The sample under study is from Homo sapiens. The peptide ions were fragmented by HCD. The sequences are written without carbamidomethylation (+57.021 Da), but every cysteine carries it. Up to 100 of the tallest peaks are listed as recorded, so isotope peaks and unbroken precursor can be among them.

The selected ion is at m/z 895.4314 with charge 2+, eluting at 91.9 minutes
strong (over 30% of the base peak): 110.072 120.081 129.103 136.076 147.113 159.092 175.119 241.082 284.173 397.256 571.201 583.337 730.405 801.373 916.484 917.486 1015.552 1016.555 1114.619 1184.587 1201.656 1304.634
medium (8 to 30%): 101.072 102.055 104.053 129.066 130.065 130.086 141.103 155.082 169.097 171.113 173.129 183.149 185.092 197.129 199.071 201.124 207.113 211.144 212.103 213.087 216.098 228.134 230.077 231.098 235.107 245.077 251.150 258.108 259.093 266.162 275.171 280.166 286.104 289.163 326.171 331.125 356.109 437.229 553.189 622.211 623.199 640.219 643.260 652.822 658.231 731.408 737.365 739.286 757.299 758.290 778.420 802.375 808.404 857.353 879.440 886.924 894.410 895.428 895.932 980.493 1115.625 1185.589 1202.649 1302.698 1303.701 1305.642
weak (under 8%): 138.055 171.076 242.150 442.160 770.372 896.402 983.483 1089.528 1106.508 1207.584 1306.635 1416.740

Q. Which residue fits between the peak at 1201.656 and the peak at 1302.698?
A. The step is 101.042; threonine (T) has residue mass 101.048 and matches it.

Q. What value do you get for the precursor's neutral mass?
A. Mass (neutral) 1788.848 Da, computed as (m/z − 1.00728) × 2.

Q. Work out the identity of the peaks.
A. y1 +K 147.11; y2 +H 284.17; y3 +L 397.26; y4 +W 583.34; y5 +F 730.41; y6 +W 916.48; y7 +V 1015.55; y8 +V 1114.62; y9 +S 1201.66; y10 +T 1302.70; y11 +N 1416.74; b2 +EE 259.09; y1-H2O 129.10; y1-NH3 130.09; y2-H2O 266.16; b2-H2O 241.08; b3-H2O 356.11; b5-H2O 571.20; b6-H2O 658.23; b7-H2O 757.30; b7-NH3 758.29; b8-NH3 857.35; a1 102.06; a2 231.10; parent-NH3(2+) 886.92; parent(2+) 895.43; int(NT) 216.10; int(DN) 230.08; int(ED) 245.08; int(LH) 251.15; int(DNT) 331.13; int(WLH) 437.23; immonium H 110.07; immonium F 120.08; immonium W 159.09; y5+i 731.41; parent(2+)+i 895.93; y6+i 917.49; y7+i 1016.56; y8+i 1115.63; y9+i 1202.65; y10+i 1303.70

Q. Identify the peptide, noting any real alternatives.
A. EEDNTSVVWFWLHK
Reliability: high

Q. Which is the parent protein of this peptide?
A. Cytochrome c oxidase subunit 5B, mitochondrial (COX5B, P10606), residues 94 to 107.

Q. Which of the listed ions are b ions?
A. b2.

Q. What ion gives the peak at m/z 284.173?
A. At m/z 284.173 the ion is y2, which denotes the last 2 residues (HK), charge 1+.

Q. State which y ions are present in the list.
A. y1, y2, y3, y4, y5, y6, y7, y8, y9, y10 and y11.